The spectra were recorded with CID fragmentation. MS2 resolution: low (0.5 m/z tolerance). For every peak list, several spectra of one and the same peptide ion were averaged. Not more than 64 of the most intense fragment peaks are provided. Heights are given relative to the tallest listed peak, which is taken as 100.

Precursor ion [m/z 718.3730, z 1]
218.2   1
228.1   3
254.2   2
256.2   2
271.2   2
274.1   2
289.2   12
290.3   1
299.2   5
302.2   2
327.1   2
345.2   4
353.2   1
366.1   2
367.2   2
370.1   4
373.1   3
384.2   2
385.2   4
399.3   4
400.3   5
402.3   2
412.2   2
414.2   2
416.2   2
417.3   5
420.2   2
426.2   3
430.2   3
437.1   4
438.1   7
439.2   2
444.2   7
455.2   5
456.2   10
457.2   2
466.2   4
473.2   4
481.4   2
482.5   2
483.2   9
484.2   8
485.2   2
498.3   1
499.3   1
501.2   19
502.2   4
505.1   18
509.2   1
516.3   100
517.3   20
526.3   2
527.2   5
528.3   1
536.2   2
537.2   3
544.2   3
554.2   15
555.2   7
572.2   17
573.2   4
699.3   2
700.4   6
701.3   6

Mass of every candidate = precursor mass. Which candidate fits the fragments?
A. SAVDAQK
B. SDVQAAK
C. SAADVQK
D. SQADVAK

Candidate B, SDVQAAK. A count of matched b and y ions gives 3 for A, 8 for B, 3 for C and 4 for D.

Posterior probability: 95%
Fragment matches:
* 289.2 = y3
* 483.2 = b5-H2O
* 501.2 = b5
* 502.2 = b5+i
* 516.3 = y5
* 517.3 = y5+i
* 554.2 = b6-H2O
* 555.2 = b6-H2O+i
* 572.2 = b6
* 573.2 = b6+i